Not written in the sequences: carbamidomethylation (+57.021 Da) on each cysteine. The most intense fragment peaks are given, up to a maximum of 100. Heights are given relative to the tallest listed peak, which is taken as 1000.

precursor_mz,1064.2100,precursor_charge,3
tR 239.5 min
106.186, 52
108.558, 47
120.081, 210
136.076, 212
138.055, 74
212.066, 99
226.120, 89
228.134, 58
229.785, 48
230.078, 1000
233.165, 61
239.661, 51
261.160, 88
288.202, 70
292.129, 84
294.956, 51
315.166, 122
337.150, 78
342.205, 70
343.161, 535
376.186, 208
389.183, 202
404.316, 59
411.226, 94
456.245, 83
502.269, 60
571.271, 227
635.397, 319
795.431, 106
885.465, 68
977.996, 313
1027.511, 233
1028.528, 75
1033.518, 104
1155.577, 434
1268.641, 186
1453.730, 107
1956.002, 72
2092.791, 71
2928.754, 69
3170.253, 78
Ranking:
- DNIIDLFLYQPQYLNAIQTMCPHILR at M+1 70%
- DNIIDLFLYQ[+0.9840]PQYLNAIQTMCPHILR 20%
Protein's organism: Homo sapiens
Fragment annotation for the leading candidate: 120.08 -> Imm-F | 136.08 -> Imm-Y | 212.07 -> b2-H2O+ | 226.12 -> int. QP | 228.13 -> int. NI | 230.08 -> b2+ | 261.16 -> y4-NH3++ | 288.20 -> y2+ | 292.13 -> int. YQ | 315.17 -> a3+ | 343.16 -> b3+ | 376.19 -> int. DLF | 389.18 -> int. YQP | 456.25 -> b4+ | 502.27 -> int. LYQP | 571.27 -> b5+ | 635.40 -> y5+ | 795.43 -> y6+ | 978.00 -> y16++ | 1027.51 -> y8+ | 1033.52 -> y17-NH3++ | 1155.58 -> y9+ | 1268.64 -> y10+ | 1453.73 -> y12+

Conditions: Taxonomy: Homo sapiens. The sample: material: peripheral blood mononuclear cells; treatment: inflammatory stimulation plus dexamethasone; extract: nuclear proteins; method: Q Exactive LC-MS/MS. Cleavage enzyme: trypsin. The fragmentation method was HCD.